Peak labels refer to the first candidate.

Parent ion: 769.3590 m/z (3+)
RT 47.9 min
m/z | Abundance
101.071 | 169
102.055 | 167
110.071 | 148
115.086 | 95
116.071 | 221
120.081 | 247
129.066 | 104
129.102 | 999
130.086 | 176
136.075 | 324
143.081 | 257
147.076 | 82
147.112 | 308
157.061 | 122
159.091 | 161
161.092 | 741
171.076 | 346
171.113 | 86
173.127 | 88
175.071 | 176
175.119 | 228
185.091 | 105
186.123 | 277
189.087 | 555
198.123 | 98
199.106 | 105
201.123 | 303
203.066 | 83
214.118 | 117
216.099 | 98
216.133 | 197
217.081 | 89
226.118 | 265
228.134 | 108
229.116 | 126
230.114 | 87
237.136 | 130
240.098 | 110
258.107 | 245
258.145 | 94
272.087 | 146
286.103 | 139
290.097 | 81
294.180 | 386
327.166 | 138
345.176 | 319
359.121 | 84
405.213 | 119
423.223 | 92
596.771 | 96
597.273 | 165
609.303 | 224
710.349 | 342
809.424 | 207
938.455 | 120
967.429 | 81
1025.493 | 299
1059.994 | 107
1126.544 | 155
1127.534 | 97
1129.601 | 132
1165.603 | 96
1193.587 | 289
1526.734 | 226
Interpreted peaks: 102.055 = immonium E; 120.081 = immonium F; 129.102 = y1-H2O; 130.086 = y1-NH3; 147.112 = y1; 159.091 = immonium W; 161.092 = a2; 171.076 = b2-H2O; 189.087 = b2; 258.107 = b3-H2O; 272.087 = internal-SSD-H2O; 290.097 = internal-SSD; 294.180 = y2; 405.213 = y6^2; 423.223 = y3; 609.303 = y4; 710.349 = y5; 809.424 = y6; 938.455 = y7; 1025.493 = y8; 1126.544 = y9; 1526.734 = y13
Candidate: TSSSDSSKPTTTTSEVTWEFK
How sure: 0.99
PTMs: none
Chemical formula: C98H152N24O40
Error: -2.0 ppm
Explained intensity: 50%
Source protein: CD2 antigen cytoplasmic tail-binding protein 2 homolog (holn1, Q9VKV5)
Measured neutral mass: 2305.055 Da

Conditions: This sample is of Drosophila melanogaster origin. The proteins had been digested by trypsin. MS/MS on Q Exactive, fragmentation by HCD.